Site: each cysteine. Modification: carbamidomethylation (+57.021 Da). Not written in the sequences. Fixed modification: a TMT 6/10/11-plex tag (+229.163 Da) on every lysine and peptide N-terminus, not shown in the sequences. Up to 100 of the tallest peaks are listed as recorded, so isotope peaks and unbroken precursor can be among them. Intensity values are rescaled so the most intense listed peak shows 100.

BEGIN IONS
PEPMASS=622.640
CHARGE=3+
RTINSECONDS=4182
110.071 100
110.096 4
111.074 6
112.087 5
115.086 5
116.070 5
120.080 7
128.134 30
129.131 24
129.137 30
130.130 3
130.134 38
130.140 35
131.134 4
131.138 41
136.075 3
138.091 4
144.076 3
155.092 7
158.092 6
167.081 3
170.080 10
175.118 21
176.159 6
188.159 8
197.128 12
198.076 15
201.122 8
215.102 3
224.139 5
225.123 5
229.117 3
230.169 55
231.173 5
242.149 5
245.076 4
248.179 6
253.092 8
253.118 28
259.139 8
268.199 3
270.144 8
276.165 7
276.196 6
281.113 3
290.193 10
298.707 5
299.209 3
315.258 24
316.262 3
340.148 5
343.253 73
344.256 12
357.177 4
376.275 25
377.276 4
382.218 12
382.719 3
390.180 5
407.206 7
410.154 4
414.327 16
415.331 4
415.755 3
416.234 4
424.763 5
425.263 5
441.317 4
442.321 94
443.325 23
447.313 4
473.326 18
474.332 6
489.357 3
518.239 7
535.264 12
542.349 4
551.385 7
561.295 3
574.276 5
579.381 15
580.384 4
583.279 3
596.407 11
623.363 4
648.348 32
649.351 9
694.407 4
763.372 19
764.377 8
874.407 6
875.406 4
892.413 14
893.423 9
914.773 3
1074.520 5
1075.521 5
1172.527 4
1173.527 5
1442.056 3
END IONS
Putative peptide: LVHDS[Phospho]LEDLQMTR
P(correct): 99%
Calculated mass: 1864.8957 Da | Matched intensity: 75% | From protein: Polyamine-transporting ATPase 13A3 (ATP13A3, Q9H7F0) | Location: 813-825 | Protein's organism: Homo sapiens | Precursor neutral mass: 1864.898 Da | Residues the ladder does not order: S5-L6
Fragment assignments:
H immonium 110.071
b2 442.321
b1 343.253
intact tag 230.169
reporter 131.138
reporter 130.134
reporter 130.140
y5 648.348
reporter 129.137
reporter 128.134
a1 315.258
reporter 129.131
b2 M+1 443.325
y1 175.118
y6 763.372
a2 414.327
b3 579.381
y7 892.413
y4 535.264
b5-H3PO4^2+ 382.218
b1 M+1 344.256
b3^2+ 290.193
y5 M+1 649.351
y7 M+1 893.423
y2-NH3 259.139
internal-HD 253.092
y6 M+1 764.377
internal-DL-CO 201.122
a3 551.385
y4-NH3 518.239
y3 407.206
y2 276.165
y7-H2O 874.407
H immonium M+1 111.074
y1-NH3 158.092
y3-NH3 390.180
intact tag M+1 231.173
R-NH3 immonium 112.087
y9-H3PO4 1074.520
internal-LQ 242.149
y9-H3PO4 M+1 1075.521
a2 M+1 415.331
b3 M+1 580.384
b4 694.407
internal-ED 245.076
internal-DLQ 357.177
y7-H2O M+1 875.406
reporter 131.134
internal-DL 229.117
b5-H3PO4^2+ M+1 382.719
reporter 130.130
a1 M+1 316.262

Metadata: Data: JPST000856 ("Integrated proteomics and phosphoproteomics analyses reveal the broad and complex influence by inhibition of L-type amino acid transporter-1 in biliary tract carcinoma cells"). Source species: Homo sapiens. Sample conditions: strain: KKU-100; material: biliary tract cancer cells; extract: IMAC phosphopeptide enrichment. The peptides result from digestion with trypsin. Instrument for these spectra: Q Exactive.